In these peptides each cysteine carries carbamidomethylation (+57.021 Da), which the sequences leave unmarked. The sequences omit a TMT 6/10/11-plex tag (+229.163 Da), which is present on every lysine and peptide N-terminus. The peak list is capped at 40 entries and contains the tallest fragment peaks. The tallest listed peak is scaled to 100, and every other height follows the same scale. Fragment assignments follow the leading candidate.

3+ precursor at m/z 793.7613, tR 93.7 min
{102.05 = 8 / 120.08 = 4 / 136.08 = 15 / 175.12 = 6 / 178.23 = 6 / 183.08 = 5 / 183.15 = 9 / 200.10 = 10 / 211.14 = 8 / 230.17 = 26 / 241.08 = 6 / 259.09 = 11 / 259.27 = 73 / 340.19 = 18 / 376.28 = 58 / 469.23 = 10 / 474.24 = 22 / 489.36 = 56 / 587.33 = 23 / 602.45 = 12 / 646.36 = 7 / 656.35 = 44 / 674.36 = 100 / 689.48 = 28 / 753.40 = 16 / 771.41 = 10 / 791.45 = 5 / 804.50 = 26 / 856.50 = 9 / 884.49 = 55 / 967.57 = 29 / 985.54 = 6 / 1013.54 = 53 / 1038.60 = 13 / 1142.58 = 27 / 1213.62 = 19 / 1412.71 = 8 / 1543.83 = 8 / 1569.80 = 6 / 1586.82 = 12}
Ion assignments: 376.28: y1+ +K, 489.36: y2+ +L, 602.45: y3+ +L, 689.48: y4+ +S, 804.50: y5+ +D, 967.57: y6+ +Y, 1038.60: y7+ +A, 474.24: b2+ +ED, 587.33: b3+ +L, 674.36: b4+ +S, 771.41: b5+ +P, 884.49: b6+ +L, 1013.54: b7+ +E, 1142.58: b8+ +E, 1213.62: b9+ +A, 1412.71: b11+ +QA, 656.35: b4-H2O+, 753.40: b5-H2O+, 646.36: a4+, 856.50: a6+, 985.54: a7+, 183.15: int. PL-CO, 200.10: int. AQ, 211.14: int. PL, 241.08: int. EE-H2O, 259.09: int. EE, 340.19: int. PLE, 469.23: int. PLEE, 102.05: imm. E, 136.08: imm. Y, 230.17: cleaved tag
Best hit: EDLSPLEEAQAYDSLLK (confidence 0.99)
Molecular formula: C100[13C]8H173N21[15N]2O36
Explained intensity: 86%
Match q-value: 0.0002
Protein match: Stage 0 sporulation protein J (spo0J, P26497)
Position in protein: 116-132
Order taken from the database: E1-D2

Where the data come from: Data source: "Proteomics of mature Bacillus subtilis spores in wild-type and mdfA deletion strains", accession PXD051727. Source organism: Bacillus subtilis PY79. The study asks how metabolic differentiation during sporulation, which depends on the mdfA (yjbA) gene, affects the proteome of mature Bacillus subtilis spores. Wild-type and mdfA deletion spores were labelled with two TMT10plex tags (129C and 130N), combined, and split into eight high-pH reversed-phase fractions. The sample: strain: PY79; material: mature spores; extract: high pH reversed-phase peptide fraction; fraction: 2. Protein digestion was performed with trypsin. Acquired on Orbitrap Fusion.